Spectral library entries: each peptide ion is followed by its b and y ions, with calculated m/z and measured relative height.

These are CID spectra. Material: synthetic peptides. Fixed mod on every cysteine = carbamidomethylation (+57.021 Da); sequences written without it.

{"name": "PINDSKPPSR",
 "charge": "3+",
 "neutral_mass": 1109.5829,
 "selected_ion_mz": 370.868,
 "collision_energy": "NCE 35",
 "mz_array": [336.195, 456.257, 440.214, 228.632, 450.730, 359.204, 507.272, 527.246, 211.144, 655.341, 328.174, 292.679, 325.187, 393.709],
 "intensity_array": [100, 76, 64, 38, 23, 15, 15, 8, 7, 7, 5, 3, 3, 2],
 "annotation": ["y6 2+", "y4", "b4", "y4 2+", "y8 2+", "y3", "y9 2+", "b5", "b2", "b6", "b6 2+", "y5 2+", "b3", "y7 2+"]}

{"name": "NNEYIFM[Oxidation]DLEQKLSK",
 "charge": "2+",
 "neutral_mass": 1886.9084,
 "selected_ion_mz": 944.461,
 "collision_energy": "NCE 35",
 "mz_array": [1254.640, 845.509, 1367.724, 358.136, 765.897, 887.440, 521.199, 1043.414, 1107.571, 1654.778, 634.283, 475.324, 603.382, 684.366, 732.425, 871.409, 928.387, 960.536, 1530.787, 771.351, 781.352, 1285.541, 1156.498, 1413.599, 347.229, 554.289, 627.824, 827.893, 1741.810, 1659.830],
 "intensity_array": [100, 56, 50, 41, 41, 41, 32, 32, 32, 29, 26, 21, 21, 21, 21, 21, 21, 21, 21, 18, 15, 15, 12, 12, 9, 9, 9, 9, 6, 3],
 "annotation": ["y10", "y7", "y11", "b3", "y12 2+", "y14 2+", "b4", "b8", "y9", "b13", "b5", "y4", "y5", "y11 2+", "y6", "b14 2+", "b7", "y8", "y12", "b12 2+", "b6", "b10", "b9", "b11", "y3", "y9 2+", "y10 2+", "b13 2+", "b14", "y13"]}

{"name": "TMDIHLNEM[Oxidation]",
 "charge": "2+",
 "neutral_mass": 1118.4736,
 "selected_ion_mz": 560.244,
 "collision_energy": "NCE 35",
 "mz_array": [887.393, 954.435, 825.392, 233.095, 659.282, 711.349, 348.122, 598.265, 772.366, 522.223, 295.096, 409.139, 166.053, 509.720, 477.721, 461.206, 1018.433, 444.200],
 "intensity_array": [100, 43, 27, 21, 17, 16, 15, 12, 12, 11, 10, 10, 9, 7, 6, 5, 2, 1],
 "annotation": ["y7", "b8", "b7", "b2", "y5", "b6", "b3", "b5", "y6", "y4", "y2", "y3", "y1", "y8 2+", "b8 2+", "b4", "y8", "y7 2+"]}

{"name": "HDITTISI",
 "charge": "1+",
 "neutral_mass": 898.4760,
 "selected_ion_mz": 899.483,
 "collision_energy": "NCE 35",
 "mz_array": [681.357, 768.389, 568.273, 366.177, 467.225, 253.093, 534.313, 647.397],
 "intensity_array": [100, 53, 23, 13, 5, 2, 2, 2],
 "annotation": ["b6", "b7", "b5", "b3", "b4", "b2", "y5", "y6"]}

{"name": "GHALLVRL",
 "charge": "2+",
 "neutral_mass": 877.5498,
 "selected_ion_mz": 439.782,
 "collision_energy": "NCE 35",
 "mz_array": [684.477, 195.088, 613.440, 266.125, 374.235, 500.355, 387.271, 379.209, 492.293, 288.203, 411.271, 591.361],
 "intensity_array": [100, 55, 51, 37, 31, 31, 18, 13, 12, 8, 8, 5],
 "annotation": ["y6", "b2", "y5", "b3", "b7 2+", "y4", "y3", "b4", "b5", "y2", "y7 2+", "b6"]}

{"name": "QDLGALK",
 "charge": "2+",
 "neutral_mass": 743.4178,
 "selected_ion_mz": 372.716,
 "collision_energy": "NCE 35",
 "mz_array": [485.235, 260.197, 388.255, 501.340, 147.113, 598.320, 357.177, 616.366, 244.093, 251.173, 308.687, 331.234, 414.198],
 "intensity_array": [100, 74, 9, 9, 8, 6, 5, 4, 3, 3, 3, 2, 2],
 "annotation": ["b5", "y2", "y4", "y5", "y1", "b6", "b3", "y6", "b2", "y5 2+", "y6 2+", "y3", "b4"]}

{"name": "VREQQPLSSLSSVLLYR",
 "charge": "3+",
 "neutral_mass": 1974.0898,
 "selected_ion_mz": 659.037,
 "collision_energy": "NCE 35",
 "mz_array": [819.465, 837.483, 564.350, 762.923, 706.381, 569.814, 451.266, 338.182, 641.337, 750.451, 613.330, 900.996, 426.240, 469.756, 1124.631, 513.278, 851.473, 950.567, 1037.599, 369.698, 562.819, 938.505, 321.172, 663.419, 1025.537, 667.888, 256.177, 419.245, 475.787, 519.303, 619.361, 731.917, 860.467, 257.143, 795.946, 1138.621],
 "intensity_array": [100, 90, 84, 81, 64, 60, 58, 55, 45, 35, 28, 24, 17, 15, 11, 10, 10, 7, 7, 6, 5, 5, 4, 4, 4, 3, 2, 2, 2, 2, 2, 2, 2, 1, 1, 1],
 "annotation": ["b15 2+", "y7", "y4", "b14 2+", "b13 2+", "b10 2+", "y3", "y2", "b5", "y6", "b11 2+", "b16 2+", "b7 2+", "b8 2+", "y10", "b4", "b7", "y8", "y9", "b6 2+", "y10 2+", "b8", "b5 2+", "y5", "b9", "y12 2+", "b2", "y7 2+", "y8 2+", "y9 2+", "y11 2+", "y13 2+", "y15 2+", "b4 2+", "y14 2+", "b10"]}

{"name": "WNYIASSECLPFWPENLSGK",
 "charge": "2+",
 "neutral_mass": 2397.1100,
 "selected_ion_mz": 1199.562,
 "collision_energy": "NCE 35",
 "mz_array": [1174.589, 744.389, 1654.736, 930.468, 1750.811, 1821.848, 1224.535, 1447.704, 1287.673, 1468.657, 1576.746, 1663.778, 1049.501, 1111.451, 1934.932, 648.314, 1077.536, 464.193, 518.293, 951.421, 967.969, 1751.789, 1880.831, 577.277, 647.336],
 "intensity_array": [100, 58, 32, 22, 19, 18, 15, 14, 12, 11, 10, 9, 5, 5, 4, 3, 3, 2, 2, 2, 2, 2, 2, 1, 1],
 "annotation": ["y10", "y7", "b13", "y8", "y15", "y16", "b10", "y12", "y11", "b12", "y13", "y14", "y18 2+", "b9", "y17", "b5", "y9", "b3", "y5", "b8", "y17 2+", "b14", "b15", "b4", "y6"]}

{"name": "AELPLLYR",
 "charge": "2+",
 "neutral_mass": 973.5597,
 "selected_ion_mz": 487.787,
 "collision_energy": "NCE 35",
 "mz_array": [661.403, 387.747, 201.087, 314.171, 774.487, 331.205, 338.182, 637.392, 451.266, 452.269, 524.308, 564.350, 800.455, 411.224],
 "intensity_array": [100, 47, 35, 32, 28, 13, 5, 5, 4, 2, 2, 2, 2, 1],
 "annotation": ["y5", "y6 2+", "b2", "b3", "y6", "y5 2+", "y2", "b6", "y3", "y7 2+", "b5", "y4", "b7", "b4"]}